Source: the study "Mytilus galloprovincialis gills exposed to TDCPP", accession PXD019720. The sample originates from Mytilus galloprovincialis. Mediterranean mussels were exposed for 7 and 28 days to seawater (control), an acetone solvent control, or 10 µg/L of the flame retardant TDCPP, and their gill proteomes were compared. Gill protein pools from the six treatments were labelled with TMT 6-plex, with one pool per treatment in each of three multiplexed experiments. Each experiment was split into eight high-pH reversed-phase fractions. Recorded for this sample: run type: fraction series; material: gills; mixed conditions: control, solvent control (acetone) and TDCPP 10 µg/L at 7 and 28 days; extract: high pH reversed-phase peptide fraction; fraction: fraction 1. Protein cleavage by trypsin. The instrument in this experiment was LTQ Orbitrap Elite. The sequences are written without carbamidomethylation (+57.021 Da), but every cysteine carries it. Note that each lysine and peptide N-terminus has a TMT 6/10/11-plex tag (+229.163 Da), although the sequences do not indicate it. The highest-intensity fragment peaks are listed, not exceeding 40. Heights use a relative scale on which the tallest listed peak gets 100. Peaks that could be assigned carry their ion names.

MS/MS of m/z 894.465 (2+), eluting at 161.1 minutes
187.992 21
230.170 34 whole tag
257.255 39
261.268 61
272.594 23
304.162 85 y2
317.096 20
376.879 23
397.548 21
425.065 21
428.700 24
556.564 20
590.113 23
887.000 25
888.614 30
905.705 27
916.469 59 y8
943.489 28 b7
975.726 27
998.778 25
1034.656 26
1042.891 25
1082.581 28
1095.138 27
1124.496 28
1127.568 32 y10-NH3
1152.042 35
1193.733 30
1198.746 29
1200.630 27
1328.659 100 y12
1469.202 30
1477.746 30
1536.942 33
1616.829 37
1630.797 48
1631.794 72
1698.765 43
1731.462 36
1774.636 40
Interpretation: ETPSLDALLEADER, 0.90
Modified residues: only the fixed ones
Bonds covered: 4 of 13
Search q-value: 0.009
Measured neutral mass: 1786.915 Da